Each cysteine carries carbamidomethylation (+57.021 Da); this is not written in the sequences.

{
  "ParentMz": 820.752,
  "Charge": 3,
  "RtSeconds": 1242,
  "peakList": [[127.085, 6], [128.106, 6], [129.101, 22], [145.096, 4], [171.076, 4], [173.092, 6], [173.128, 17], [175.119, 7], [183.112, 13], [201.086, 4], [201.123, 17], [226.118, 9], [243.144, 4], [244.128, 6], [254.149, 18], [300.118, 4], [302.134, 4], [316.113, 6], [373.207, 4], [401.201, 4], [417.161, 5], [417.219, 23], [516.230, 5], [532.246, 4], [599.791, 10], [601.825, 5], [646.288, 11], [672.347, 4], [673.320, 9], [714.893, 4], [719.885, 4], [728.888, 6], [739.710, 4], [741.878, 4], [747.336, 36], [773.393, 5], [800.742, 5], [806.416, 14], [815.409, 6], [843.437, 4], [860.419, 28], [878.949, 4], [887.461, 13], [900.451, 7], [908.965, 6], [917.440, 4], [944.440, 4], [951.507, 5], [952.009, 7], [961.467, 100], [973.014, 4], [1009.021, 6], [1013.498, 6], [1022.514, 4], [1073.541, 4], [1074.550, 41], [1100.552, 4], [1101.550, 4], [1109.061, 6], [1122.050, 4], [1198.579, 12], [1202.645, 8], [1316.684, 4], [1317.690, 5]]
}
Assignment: [Carbamyl]-VTAEDKGTGNKNKITITNDQNR (99%)
Chemical formula: C99H170N34O39 | Explained intensity: 63% | Bonds covered: 16 of 21 | Taxon: Homo sapiens | Observed mass: 2459.234 Da | Order taken from the database: G7-K11, Q20-N21
Ion assignments:
- y8, 961.47
- y9, 1074.55
- y6, 747.34
- y7, 860.42
- y3, 417.22
- y16++, 887.46
- y5, 646.29
- b2-H2O, 226.12
- y10, 1202.65
- y1, 175.12
- y17++ isotope, 952.01
- y18++, 1009.02
- internal AED, 316.11
- y20++, 1109.06
- internal TA, 173.09
- b2, 244.13
- y17++, 951.51
- internal TAED, 417.16
- y11 isotope, 1317.69
- y21+++, 773.39
- y10++, 601.83
- internal AE, 201.09
- y20+++, 739.71
- internal TA-CO, 145.10
- y4, 532.25
- y11, 1316.68
- b19++, 1022.51
- internal NK, 243.14
- y8-NH3, 944.44
- y19++, 1073.54
- internal TAE, 302.13
- y20-NH3++, 1100.55
- y16-NH3++, 878.95
- b14-NH3++, 741.88

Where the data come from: Origin (species): Homo sapiens. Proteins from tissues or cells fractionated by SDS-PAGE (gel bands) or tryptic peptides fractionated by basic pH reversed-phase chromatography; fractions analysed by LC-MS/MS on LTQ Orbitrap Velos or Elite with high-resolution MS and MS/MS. Experimental condition: clinical group: histologically normal; time: fetal; material: testis; extract: basic reversed-phase peptide fractionation; method: basic reversed-phase fractionation, LTQ Orbitrap Elite; fraction: 29. The peptides result from digestion with trypsin. Fragmented by HCD.